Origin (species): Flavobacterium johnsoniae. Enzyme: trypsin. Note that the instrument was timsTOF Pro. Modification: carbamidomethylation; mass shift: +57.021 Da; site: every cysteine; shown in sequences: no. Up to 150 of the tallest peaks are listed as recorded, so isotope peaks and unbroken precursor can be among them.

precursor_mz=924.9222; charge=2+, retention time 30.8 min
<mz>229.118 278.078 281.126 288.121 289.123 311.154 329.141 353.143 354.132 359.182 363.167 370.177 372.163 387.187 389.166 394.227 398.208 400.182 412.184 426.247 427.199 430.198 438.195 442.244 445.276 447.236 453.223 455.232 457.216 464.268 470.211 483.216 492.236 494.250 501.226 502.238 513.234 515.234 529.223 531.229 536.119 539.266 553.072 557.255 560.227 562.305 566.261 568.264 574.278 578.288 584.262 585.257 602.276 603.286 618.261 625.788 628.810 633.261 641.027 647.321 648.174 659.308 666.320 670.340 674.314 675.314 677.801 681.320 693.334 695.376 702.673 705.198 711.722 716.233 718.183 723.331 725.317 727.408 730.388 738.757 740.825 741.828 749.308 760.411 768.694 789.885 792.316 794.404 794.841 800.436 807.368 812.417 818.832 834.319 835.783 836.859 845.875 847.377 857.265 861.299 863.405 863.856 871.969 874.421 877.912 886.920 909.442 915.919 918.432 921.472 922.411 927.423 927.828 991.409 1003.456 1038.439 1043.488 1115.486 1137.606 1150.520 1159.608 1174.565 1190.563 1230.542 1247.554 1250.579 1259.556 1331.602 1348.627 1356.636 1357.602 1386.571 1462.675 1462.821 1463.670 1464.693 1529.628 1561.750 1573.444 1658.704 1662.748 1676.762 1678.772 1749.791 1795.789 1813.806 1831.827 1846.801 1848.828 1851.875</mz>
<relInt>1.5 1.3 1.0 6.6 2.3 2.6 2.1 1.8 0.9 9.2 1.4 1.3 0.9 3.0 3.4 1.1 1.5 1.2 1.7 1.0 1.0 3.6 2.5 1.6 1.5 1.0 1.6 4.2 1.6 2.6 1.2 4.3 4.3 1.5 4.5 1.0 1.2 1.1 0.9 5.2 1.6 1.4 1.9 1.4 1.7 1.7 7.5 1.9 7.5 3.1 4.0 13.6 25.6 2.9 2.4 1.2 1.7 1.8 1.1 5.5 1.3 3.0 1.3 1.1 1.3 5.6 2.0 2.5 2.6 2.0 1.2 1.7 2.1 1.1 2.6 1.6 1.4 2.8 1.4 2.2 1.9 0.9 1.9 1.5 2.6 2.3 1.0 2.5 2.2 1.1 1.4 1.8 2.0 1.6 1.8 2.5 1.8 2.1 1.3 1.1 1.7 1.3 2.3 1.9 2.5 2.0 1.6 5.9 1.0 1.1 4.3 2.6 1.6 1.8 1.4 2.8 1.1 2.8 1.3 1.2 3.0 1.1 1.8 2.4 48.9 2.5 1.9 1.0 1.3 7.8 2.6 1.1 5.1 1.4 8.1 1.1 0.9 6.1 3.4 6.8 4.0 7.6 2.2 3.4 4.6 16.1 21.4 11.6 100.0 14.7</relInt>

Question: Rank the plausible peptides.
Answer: TADVNTPLDDNDNAAFR, confident, 99%

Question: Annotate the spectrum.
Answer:
y11	1247.554
b6	602.276
b6-NH3	585.257
y13 M+1	1463.670
y15	1676.762
b3	288.121
y14	1561.750
precursor-H2O^2	915.919
y6-H2O	675.314
y13	1462.675
b5	501.226
b5-H2O	483.216
y8	922.411
b6-H2O	584.262
internal DVNT	430.198
b4	387.187
y6	693.334
y4	464.268
b8-H2O	794.404
b7-H2O	681.320
y11-NH3	1230.542
b3 M+1	289.123
b8	812.417
b9-H2O	909.442
y13-NH3^2	723.331
y7	807.368
y12	1348.627
y10	1150.520
internal ADVN	400.182
y12-NH3	1331.602
y4-NH3	447.236